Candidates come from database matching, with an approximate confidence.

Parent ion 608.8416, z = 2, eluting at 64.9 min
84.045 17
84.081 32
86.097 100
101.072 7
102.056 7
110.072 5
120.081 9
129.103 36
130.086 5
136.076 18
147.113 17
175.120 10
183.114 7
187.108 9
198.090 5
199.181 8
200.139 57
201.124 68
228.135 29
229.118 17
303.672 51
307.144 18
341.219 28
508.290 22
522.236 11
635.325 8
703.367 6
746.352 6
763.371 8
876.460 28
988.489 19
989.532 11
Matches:
1) NLLIQLSQC[Carbamidomethyl]K: 99%
Chemical formula: C52H93N15O16S
Calculated monoisotopic mass: 1215.6645 Da
Mass error: +3.4 ppm
Intensity explained: 73%
Species: Streptococcus mutans
Measured neutral mass: 1215.669 Da
Interpreted peaks: 86.097 imm(L/I), 201.124 int. LS, 200.139 a2, 129.103 y1-H2O, 84.081 imm(K-NH3), 228.135 b2, 876.460 y7, 341.219 b3, 307.144 y2, 147.113 y1, 84.045 imm(Q-NH3), 989.532 y8, 522.236 y4, 635.325 y5, 763.371 y6, 183.114 int. LS-H2O, 101.072 imm(Q), 746.352 y6-NH3, 130.086 y1-NH3

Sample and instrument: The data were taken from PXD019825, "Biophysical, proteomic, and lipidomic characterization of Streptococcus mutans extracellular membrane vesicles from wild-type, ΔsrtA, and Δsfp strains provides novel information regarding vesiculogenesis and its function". The sample derives from Streptococcus mutans serotype C. Conditions of this sample: material: cytoplasmic membrane; medium: Terleckyj defined medium; genotype: wild type. Enzyme: trypsin. These spectra were measured on Q Exactive HF.